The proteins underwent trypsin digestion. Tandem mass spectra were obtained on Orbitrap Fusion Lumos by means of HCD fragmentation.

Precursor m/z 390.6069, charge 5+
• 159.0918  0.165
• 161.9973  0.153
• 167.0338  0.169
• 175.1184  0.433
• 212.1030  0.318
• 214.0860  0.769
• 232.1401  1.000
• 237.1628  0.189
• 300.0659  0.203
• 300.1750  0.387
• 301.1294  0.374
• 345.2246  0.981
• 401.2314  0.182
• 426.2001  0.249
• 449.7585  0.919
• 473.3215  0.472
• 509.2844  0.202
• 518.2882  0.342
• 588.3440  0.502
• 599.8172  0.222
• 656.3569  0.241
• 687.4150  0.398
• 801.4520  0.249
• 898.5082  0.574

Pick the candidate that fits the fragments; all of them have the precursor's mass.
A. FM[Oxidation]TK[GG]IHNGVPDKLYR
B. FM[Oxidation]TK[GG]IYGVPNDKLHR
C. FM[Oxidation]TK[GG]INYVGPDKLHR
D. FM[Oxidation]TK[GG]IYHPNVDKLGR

Select D (FM[Oxidation]TK[GG]IYHPNVDKLGR). How many b and y ions does each candidate match? 3 for A, 4 for B, 3 for C and 15 for D.

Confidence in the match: near certain
Fragment assignments: 175.12 is y1, 212.10 is internal PN, 232.14 is y2, 237.16 is y4^2+, 300.18 is y8^3+, 301.13 is internal YH, 345.22 is y3, 401.23 is y7^2+, 426.20 is internal PNVD, 449.76 is y8^2+, 473.32 is y4, 509.28 is y9-H2O^2+, 518.29 is y9^2+, 588.34 is y5, 599.82 is y10^2+, 656.36 is y11^2+, 687.42 is y6, 801.45 is y7, 898.51 is y8